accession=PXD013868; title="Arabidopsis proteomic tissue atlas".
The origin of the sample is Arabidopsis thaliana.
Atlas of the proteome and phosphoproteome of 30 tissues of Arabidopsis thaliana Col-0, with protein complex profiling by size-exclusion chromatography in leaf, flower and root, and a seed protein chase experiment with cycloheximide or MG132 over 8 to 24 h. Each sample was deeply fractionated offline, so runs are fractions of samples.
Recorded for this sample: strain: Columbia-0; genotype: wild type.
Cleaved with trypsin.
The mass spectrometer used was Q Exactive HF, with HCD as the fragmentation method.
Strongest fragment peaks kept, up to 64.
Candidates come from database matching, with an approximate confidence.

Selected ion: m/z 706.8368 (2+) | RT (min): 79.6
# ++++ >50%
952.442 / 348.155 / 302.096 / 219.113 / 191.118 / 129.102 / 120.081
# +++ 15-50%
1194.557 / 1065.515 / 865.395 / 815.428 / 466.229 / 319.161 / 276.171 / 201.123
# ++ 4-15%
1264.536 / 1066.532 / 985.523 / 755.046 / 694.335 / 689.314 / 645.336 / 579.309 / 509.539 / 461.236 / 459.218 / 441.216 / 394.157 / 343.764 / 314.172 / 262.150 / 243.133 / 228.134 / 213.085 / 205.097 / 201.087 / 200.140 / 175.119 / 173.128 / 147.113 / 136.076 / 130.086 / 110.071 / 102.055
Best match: FAELSGNDIFKGD [99%]
Molecular formula: C63H93N15O22
Calculated mass: 1411.6620 Da
Share of listed intensity explained: 66%
Bond coverage: 8 of 12
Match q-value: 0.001
Termini: one end was not made by the enzyme
Fragment annotation:
y(3)	319.161
y(4)	466.229
y(5)	579.309
y(6)	694.335
y(8)	865.395
y(9)	952.442
y(10)	1065.515
y(11)	1194.557
b(2)	219.113
b(3)	348.155
b(4)	461.236
a(2)	191.118
int. LS-CO	173.128
int. AE	201.087
int. LS	201.123
int. EL	243.133
int. FK	276.171
int. AEL	314.172
immonium E	102.055
immonium F	120.081